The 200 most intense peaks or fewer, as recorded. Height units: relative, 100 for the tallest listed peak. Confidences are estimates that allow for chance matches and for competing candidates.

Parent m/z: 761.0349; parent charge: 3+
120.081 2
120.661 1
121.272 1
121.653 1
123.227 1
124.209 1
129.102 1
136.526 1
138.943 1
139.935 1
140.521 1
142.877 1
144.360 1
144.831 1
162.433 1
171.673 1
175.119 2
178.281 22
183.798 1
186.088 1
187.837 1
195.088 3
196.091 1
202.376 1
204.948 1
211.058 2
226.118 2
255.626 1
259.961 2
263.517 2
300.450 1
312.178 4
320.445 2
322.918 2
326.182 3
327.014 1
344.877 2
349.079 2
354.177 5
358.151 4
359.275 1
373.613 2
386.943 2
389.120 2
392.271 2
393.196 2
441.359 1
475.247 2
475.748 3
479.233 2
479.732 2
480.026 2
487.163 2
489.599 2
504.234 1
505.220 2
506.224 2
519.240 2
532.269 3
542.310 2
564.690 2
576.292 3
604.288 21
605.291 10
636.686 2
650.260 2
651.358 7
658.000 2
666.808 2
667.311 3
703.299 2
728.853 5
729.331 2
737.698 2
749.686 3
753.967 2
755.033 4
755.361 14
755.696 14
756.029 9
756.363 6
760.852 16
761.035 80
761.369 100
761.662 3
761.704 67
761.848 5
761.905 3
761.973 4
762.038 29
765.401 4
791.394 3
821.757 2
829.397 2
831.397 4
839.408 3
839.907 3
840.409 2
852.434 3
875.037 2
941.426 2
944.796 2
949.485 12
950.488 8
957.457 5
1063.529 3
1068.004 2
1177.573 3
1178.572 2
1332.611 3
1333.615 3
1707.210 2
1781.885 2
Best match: HGYFVPQQFNNPSNPEIHR (confident)
PTMs: none; Bond coverage: 14 of 18; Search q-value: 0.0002; Observed mass: 2280.083 Da; Residues whose order the peaks leave open: H1-G2, P6-Q7, P15-I17
Fragment ions:
120.081 immonium F
175.119 y1
195.088 b2
226.118 int PQ
312.178 y2
326.182 y5++
354.177 int PQQ
358.151 b3
475.247 y8++
479.233 b8++
479.732 b8++ 13C
505.220 b4
532.269 y9++
576.292 a5
604.288 b5
605.291 b5 13C
651.358 y5
666.808 b11++
667.311 b11++ 13C
729.331 int PQQFNN
755.033 precursor-H2O+++
755.361 precursor-NH3+++
755.696 precursor-NH3+++ 13C
756.029 precursor-NH3+++ 13C2
756.363 precursor-NH3+++ 13C3
761.035 precursor+++
761.369 precursor+++ 13C
761.704 precursor+++ 13C2
765.401 y6
829.397 b7
839.408 y14++
839.907 y14++ 13C
840.409 y14++ 13C2
852.434 y7
949.485 y8
950.488 y8 13C
957.457 b8
1063.529 y9
1177.573 y10
1178.572 y10 13C
1332.611 b11
1333.615 b11 13C

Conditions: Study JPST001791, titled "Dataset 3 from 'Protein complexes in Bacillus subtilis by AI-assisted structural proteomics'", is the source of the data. The specimen is from Bacillus subtilis subsp. subtilis str. 168. Cells crosslinked in suspension with DSSO, lysed; soluble proteome fractionated by protein SEC into pools; tryptic digestion; crosslinked peptides enriched by SCX and separated by peptide SEC; Orbitrap Fusion Lumos or Q Exactive HF LC-MS/MS. The sample: strain: 168; material: cells, soluble proteome; treatment: in-cell crosslinking with DSSO; extract: crosslinked peptides enriched by cation exchange and size exclusion chromatography. Protease used: trypsin. MS/MS acquired on Orbitrap Fusion Lumos.